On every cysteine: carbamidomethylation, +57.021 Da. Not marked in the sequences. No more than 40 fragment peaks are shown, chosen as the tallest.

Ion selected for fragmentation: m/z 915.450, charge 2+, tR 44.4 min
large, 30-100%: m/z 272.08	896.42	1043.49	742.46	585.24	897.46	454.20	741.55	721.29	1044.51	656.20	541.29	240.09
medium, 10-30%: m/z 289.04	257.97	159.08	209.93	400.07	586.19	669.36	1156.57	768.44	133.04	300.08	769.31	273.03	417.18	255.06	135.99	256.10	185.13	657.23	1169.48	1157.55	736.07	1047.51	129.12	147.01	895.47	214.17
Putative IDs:
1. EQCQGALFGAVQSPTTK(+8) | 0.99
Modified residues: a heavy SILAC label on K17
Chemical formula: C71[13C]6H124N20[15N]2O27S
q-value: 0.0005
Taxon: Saccharomyces cerevisiae
Observed mass: 1828.885 Da
Peak annotations: 896.42 = y9; 1043.49 = y10; 585.24 = b5-H2O; 897.46 = y9 iso1; 454.20 = y4; 1044.51 = y10 iso1; 656.20 = b6-H2O; 541.29 = y5; 240.09 = b2-H2O; 257.97 = b2; 400.07 = b3-H2O; 669.36 = y6; 1156.57 = y11; 768.44 = y7; 256.10 = y2; 1157.55 = y11 iso1

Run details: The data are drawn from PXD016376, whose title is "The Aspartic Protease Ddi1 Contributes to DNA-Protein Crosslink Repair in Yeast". Sample species: Saccharomyces cerevisiae. Digestion enzyme: trypsin. For these measurements the instrument was Orbitrap Fusion and fragmentation was done by HCD. MS2 resolution: low (0.5 m/z tolerance).